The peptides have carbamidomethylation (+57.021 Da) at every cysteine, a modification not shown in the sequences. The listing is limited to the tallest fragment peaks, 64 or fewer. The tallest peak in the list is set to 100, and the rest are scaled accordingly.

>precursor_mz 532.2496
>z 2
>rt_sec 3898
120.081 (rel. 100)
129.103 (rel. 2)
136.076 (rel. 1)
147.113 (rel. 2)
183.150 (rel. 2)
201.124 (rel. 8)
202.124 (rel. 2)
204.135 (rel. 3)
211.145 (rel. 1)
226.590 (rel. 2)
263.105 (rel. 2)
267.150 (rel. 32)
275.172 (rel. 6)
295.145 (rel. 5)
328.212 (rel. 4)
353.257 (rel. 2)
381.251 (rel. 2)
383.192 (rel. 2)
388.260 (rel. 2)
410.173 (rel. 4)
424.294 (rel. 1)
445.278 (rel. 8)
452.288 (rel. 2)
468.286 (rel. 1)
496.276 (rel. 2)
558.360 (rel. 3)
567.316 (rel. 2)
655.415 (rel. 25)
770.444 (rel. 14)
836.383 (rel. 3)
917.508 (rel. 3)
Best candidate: DIMDDWLR
Confidence: tentative, 45%
Other candidates: something unlisted [tentative, 55%]
Fragment matches:
* 201.124 = a2

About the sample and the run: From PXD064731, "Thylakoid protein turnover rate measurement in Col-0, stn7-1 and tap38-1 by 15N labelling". Origin (species): Arabidopsis thaliana. Conditions of this sample: strain: Col-0; genotype: wild type; treatment: 15N metabolic labelling. The digestion used trypsin. Instrument = Orbitrap Exploris 240; fragmentation = HCD.